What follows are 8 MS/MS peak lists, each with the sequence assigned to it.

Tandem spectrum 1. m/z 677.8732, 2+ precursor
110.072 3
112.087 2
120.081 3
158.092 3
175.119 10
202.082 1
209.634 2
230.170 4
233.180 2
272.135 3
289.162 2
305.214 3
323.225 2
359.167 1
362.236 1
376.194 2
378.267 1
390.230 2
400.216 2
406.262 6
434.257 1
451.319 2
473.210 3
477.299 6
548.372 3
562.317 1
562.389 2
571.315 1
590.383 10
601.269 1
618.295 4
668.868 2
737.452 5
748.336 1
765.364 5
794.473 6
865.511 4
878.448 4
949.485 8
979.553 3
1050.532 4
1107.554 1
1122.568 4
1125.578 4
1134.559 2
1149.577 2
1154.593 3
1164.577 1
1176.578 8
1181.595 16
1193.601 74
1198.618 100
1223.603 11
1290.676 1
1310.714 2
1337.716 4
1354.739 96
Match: [TMTpro]-TALFGANSNR 99%
Neutral mass: 1353.732 Da
Assigned peaks: 112.09 imm(R-NH3), 120.08 imm(F), 158.09 y1-NH3, 175.12 y1, 272.14 y2-NH3, 289.16 y2, 305.21 tag ion, 359.17 y3-NH3, 376.19 y3, 378.27 a1, 406.26 b1, 473.21 y4-NH3, 477.30 b2, 562.39 a3, 590.38 b3, 601.27 y6-NH3, 618.30 y6, 668.87 precursor-H2O++, 737.45 b4, 748.34 y7-NH3, 765.36 y7, 794.47 b5, 865.51 b6, 878.45 y8, 949.49 y9, 979.55 b7, 1354.74 precursor

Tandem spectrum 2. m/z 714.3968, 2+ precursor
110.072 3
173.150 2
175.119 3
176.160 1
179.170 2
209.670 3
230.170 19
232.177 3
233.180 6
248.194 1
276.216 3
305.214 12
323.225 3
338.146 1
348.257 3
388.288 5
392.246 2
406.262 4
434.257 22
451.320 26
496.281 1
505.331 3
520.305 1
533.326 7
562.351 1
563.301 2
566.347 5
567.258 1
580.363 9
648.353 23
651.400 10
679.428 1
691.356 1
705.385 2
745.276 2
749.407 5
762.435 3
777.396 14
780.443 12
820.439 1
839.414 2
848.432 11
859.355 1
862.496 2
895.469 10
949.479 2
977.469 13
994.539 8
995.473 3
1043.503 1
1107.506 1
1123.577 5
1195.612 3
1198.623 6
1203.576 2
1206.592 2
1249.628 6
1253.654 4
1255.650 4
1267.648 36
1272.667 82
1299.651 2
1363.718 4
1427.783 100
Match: [TMTpro]-EVDEAEK[TMTpro] 99%
Neutral mass: 1426.779 Da
Assigned peaks: 305.21 tag ion, 406.26 a1, 434.26 b1, 451.32 y1, 505.33 a2, 533.33 b2, 562.35 y2-H2O, 580.36 y2, 648.35 b3, 651.40 y3, 749.41 a4, 762.44 y4-H2O, 777.40 b4, 780.44 y4, 820.44 a5, 848.43 b5, 895.47 y5, 949.48 a6, 977.47 b6, 994.54 y6, 1427.78 precursor

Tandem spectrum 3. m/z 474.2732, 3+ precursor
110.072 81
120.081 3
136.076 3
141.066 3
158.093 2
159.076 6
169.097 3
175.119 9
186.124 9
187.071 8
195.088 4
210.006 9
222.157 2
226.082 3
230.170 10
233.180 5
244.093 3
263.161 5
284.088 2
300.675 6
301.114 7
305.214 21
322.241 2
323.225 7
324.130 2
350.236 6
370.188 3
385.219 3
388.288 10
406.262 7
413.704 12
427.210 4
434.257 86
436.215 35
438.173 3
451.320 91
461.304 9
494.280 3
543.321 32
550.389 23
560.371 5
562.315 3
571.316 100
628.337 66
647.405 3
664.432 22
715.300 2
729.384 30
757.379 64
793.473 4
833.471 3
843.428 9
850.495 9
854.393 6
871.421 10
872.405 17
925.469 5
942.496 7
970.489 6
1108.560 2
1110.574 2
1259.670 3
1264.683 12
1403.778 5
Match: [TMTpro]-EHGENVK[TMTpro] 99%
Neutral mass: 1419.798 Da
Assigned peaks: 110.07 imm(H), 159.08 int GE-CO, 187.07 int GE, 195.09 int HG, 226.08 int EN-H2O, 244.09 int EN, 301.11 int GEN, 305.21 tag ion, 324.13 int HGE, 370.19 b4-H2O++, 406.26 a1, 427.21 b5-H2O++, 434.26 b1, 436.22 b5++, 438.17 int HGEN, 451.32 y1, 494.28 y6++, 543.32 a2, 550.39 y2, 571.32 b2, 628.34 b3, 647.41 y3-NH3, 664.43 y3, 729.38 a4, 757.38 b4, 793.47 y4, 833.47 y5-NH3, 843.43 a5, 850.50 y5, 854.39 b5-NH3, 871.42 b5, 942.50 a6, 970.49 b6

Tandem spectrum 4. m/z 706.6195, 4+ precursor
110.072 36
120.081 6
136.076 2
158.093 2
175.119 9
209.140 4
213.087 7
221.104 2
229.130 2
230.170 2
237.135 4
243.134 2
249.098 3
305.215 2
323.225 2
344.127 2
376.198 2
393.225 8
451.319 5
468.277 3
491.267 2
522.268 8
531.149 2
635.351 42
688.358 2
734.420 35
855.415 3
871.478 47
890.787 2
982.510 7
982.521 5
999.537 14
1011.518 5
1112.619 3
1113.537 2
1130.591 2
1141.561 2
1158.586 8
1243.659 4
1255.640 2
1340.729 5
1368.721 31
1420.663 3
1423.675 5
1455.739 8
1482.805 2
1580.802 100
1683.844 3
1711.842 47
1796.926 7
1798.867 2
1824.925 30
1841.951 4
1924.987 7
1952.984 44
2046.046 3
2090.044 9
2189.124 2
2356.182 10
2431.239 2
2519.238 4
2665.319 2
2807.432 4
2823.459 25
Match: [TMTpro]-YGSGADRFPLPDMLQHVLEFAR 99%
Neutral mass: 2822.449 Da
Assigned peaks: 110.07 imm(H), 120.08 imm(F), 136.08 imm(Y), 158.09 y1-NH3, 175.12 y1, 209.14 int HV-CO, 213.09 int PD, 229.13 y2-NH3, 237.14 int HV, 243.13 int LE, 305.22 tag ion, 344.13 int PDM, 376.20 y3-NH3, 393.23 y3, 468.28 b1, 491.27 y8-H2O++, 522.27 y4, 635.35 y5, 734.42 y6, 855.42 b6, 871.48 y7, 982.51 y8-NH3, 999.54 y8, 1011.52 b7, 1112.62 y9, 1130.59 a8, 1141.56 b8-NH3, 1158.59 b8, 1243.66 y10, 1255.64 b9, 1340.73 a10, 1368.72 b10, 1455.74 y12, 1580.80 b12, 1683.84 a13, 1711.84 b13, 1796.93 a14, 1824.93 b14, 1924.99 a15, 1952.98 b15, 2090.04 b16, 2189.12 b17, 2356.18 y21, 2431.24 b19, 2823.46 precursor

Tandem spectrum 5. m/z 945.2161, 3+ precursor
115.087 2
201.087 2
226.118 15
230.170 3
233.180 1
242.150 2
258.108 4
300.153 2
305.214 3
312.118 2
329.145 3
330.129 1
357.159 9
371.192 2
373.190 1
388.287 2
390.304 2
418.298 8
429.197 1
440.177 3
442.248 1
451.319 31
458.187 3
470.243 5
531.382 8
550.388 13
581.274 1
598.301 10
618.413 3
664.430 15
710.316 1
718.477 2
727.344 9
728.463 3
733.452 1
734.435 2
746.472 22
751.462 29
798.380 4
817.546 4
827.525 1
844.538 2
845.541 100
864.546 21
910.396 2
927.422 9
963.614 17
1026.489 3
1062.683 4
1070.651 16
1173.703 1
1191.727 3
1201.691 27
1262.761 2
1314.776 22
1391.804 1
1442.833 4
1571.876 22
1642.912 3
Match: [TMTpro]-IISQVPQMLQEAEVVISNVK[TMTpro] 99%
Neutral mass: 2832.626 Da
Assigned peaks: 201.09 int EA, 226.12 int PQ, 242.15 int LQ, 258.11 int QE, 300.15 int AEV, 305.21 tag ion, 312.12 int EAE-H2O, 329.15 int QEA, 330.13 int EAE, 357.16 int PQM, 371.19 int LQE, 373.19 int QML, 390.30 a1, 418.30 b1, 429.20 int EAEV, 451.32 y1, 458.19 int QEAE, 470.24 int PQML, 531.38 b2, 550.39 y2, 598.30 int PQMLQ, 618.41 b3, 664.43 y3, 718.48 a4, 727.34 int PQMLQE, 728.46 b4-H2O, 733.45 y4-H2O, 734.44 y4-NH3, 746.47 b4, 751.46 y4, 817.55 a5, 827.53 b5-H2O, 845.54 b5, 864.55 y5, 963.61 y6, 1062.68 y7, 1070.65 b7, 1173.70 a8, 1191.73 y8, 1201.69 b8, 1262.76 y9, 1314.78 b9, 1391.80 y10, 1442.83 b10, 1571.88 b11, 1642.91 b12

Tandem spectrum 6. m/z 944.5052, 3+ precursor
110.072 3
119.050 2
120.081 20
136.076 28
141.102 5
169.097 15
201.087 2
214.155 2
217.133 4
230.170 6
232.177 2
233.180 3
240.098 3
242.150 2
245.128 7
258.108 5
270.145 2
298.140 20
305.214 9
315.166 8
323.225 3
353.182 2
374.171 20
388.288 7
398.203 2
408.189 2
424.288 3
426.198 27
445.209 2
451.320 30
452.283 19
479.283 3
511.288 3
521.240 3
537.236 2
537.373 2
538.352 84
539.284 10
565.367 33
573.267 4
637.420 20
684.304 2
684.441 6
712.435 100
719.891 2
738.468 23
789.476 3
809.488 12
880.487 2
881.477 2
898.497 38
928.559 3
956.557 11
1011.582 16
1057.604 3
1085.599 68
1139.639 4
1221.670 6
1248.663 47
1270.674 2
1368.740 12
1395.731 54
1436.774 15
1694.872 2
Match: [TMTpro]-FIFPFEYFPAEQLC[Carbamidomethyl]TVSK[TMTpro] 99%
Neutral mass: 2830.494 Da
Assigned peaks: 120.08 imm(F), 136.08 imm(Y), 141.10 int PA-CO, 169.10 int PA, 201.09 int AE, 214.16 int QL-CO, 217.13 int FP-CO, 240.10 int EQ-H2O, 242.15 int QL, 245.13 int FP, 258.11 int EQ, 298.14 int PAE, 305.21 tag ion, 374.17 int PFE, 408.19 int YFP, 424.29 a1, 426.20 int PAEQ, 445.21 int FPAE, 451.32 y1, 452.28 b1, 521.24 int FPFE, 537.24 int PFEY, 537.37 a2, 538.35 y2, 539.28 int PAEQL, 565.37 b2, 637.42 y3, 684.30 int PFEYF, 684.44 a3, 712.44 b3, 738.47 y4, 809.49 b4, 880.49 y5-H2O, 881.48 y5-NH3, 898.50 y5, 928.56 a5, 956.56 b5, 1011.58 y6, 1057.60 a6, 1085.60 b6, 1139.64 y7, 1248.66 b7, 1395.73 b8, 1436.77 y10

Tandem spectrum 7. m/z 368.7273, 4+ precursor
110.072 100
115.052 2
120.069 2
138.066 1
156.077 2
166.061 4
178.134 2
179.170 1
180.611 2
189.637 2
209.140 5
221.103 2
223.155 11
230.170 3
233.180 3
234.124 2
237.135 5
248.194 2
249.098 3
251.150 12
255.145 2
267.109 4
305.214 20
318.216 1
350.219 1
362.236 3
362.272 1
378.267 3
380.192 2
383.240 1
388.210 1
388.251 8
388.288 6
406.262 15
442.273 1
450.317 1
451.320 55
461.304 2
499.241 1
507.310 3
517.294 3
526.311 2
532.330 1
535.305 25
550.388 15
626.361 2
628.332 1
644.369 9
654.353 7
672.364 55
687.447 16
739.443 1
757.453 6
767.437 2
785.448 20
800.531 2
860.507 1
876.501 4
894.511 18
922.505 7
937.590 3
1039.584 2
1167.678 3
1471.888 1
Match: [TMTpro]-TEHIHVK[TMTpro] 99%
Neutral mass: 1470.880 Da
Assigned peaks: 110.07 imm(H), 209.14 int HV-CO, 223.16 int HI-CO, 237.14 int HV, 249.10 int EH-H2O, 251.15 int HI, 267.11 int EH, 305.21 tag ion, 350.22 int IHV, 378.27 a1, 380.19 int EHI, 388.21 int HIH, 406.26 b1, 451.32 y1, 507.31 a2, 517.29 b2-H2O, 535.31 b2, 550.39 y2, 644.37 a3, 654.35 b3-H2O, 672.36 b3, 687.45 y3, 757.45 a4, 767.44 b4-H2O, 785.45 b4, 800.53 y4, 894.51 a5, 922.51 b5, 937.59 y5, 1471.89 precursor

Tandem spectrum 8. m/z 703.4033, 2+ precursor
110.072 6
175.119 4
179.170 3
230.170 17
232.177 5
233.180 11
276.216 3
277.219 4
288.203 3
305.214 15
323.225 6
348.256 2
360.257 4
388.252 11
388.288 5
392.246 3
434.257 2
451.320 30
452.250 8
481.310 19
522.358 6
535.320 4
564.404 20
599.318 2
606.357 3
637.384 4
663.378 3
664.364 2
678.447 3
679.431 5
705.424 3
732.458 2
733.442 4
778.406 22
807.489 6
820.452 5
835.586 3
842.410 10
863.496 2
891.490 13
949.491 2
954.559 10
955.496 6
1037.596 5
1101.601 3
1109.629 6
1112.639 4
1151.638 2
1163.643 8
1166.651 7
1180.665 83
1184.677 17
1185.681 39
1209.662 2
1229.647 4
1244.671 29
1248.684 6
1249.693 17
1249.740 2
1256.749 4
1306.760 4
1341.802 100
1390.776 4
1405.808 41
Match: [TMTpro]-M[Oxidation]FAVDAK[TMTpro] 90%
Neutral mass: 1404.792 Da
Assigned peaks: 305.21 tag ion, 451.32 y1, 452.25 b1, 522.36 y2, 535.32 b2-CH4SO, 599.32 b2, 606.36 b3-CH4SO, 637.38 y3, 705.42 b4-CH4SO, 807.49 y5, 820.45 b5-CH4SO, 891.49 b6-CH4SO, 954.56 y6, 955.50 b6, 1405.81 precursor

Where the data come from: The sample originates from Python bivittatus. The digestion used trypsin. MS used: Q Exactive HF-X. Multiply charged fragments may be listed at their singly charged m/z, since the data were charge-deconvoluted.